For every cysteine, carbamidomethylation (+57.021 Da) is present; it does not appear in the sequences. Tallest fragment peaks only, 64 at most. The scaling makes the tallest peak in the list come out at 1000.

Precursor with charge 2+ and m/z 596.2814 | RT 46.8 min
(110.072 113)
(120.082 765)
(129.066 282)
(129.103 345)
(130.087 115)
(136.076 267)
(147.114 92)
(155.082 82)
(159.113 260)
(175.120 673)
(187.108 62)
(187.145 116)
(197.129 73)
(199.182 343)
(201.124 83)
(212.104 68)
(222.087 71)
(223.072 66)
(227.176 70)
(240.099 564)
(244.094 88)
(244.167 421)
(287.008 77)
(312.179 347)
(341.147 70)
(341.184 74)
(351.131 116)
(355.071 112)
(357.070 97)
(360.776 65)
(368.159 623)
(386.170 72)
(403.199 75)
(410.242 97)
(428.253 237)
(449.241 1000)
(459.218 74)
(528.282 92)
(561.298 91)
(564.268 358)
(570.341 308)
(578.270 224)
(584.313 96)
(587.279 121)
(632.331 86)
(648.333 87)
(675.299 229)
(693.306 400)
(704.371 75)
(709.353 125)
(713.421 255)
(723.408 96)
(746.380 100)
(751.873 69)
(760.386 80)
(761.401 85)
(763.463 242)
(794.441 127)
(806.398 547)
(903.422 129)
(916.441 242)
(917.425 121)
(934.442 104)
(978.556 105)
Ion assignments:
* 175.12 = y1
* 312.18 = y2
* 449.24 = y3
* 564.27 = y4
* 693.31 = y5
* 806.40 = y6
* 386.17 = b3
* 675.30 = y5-H2O
* 916.44 = y7-H2O
* 917.43 = y7-NH3
* 459.22 = y7-NH3++
* 240.10 = b2-H2O
* 368.16 = b3-H2O
* 587.28 = precursor-H2O++
* 110.07 = immonium H
Assignment: EQQLEDHHR
Certainty: 99%
Modifications: none | Elemental formula: C48H74N18O18 | Monoisotopic mass: 1190.5428 Da | Intensity explained: 43% | Protein: Clusterin-associated protein 1 (CLUAP1, Q96AJ1) | Protein positions: 270-278 | Residues whose order the peaks leave open: E1-Q3

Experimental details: Source organism: Homo sapiens. How were the ions fragmented? By HCD.